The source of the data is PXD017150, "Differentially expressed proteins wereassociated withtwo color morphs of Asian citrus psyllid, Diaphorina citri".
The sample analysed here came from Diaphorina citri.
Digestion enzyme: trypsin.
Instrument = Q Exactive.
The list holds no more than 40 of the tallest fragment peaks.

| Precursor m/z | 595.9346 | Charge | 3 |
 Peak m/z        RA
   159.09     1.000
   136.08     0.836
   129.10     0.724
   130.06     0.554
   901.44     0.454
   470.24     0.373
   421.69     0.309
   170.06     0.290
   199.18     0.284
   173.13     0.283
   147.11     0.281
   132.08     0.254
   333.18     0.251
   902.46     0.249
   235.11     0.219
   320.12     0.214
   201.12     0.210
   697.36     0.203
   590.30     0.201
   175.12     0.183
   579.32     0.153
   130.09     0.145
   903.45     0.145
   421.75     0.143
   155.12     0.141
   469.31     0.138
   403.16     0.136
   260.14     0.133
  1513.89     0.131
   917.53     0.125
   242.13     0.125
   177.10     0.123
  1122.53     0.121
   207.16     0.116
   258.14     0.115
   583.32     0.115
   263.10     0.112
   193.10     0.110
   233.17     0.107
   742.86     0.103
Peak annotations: 129.10 y1-H2O, 130.09 y1-NH3, 136.08 Y immonium, 147.11 y1, 159.09 W immonium, 235.11 internal DF-CO, 258.14 y2-H2O, 260.14 a2, 263.10 internal DF, 320.12 internal FDG, 333.18 y3, 403.16 b3, 470.24 y4, 583.32 y5, 697.36 y6, 901.44 y8
ID: WTDFDGYGFNLHGEK
Reliability: 0.99
Mods: none
Molecular formula: C83H108N20O25
Calculated monoisotopic mass: 1784.7794 Da
Precursor mass error: +1.4 ppm
Share of listed intensity explained: 54%
Bond coverage: 7 of 14
From protein: Na(+)/H(+) exchange regulatory cofactor NHE-RF1 (LOC103507246, A0A3Q0INZ7)
Protein positions: 17-31
Organism: Diaphorina citri
Neutral mass: 1784.782 Da
Order not shown by the fragments: W1-D3, F4-Y7, G8-F9, G13-E14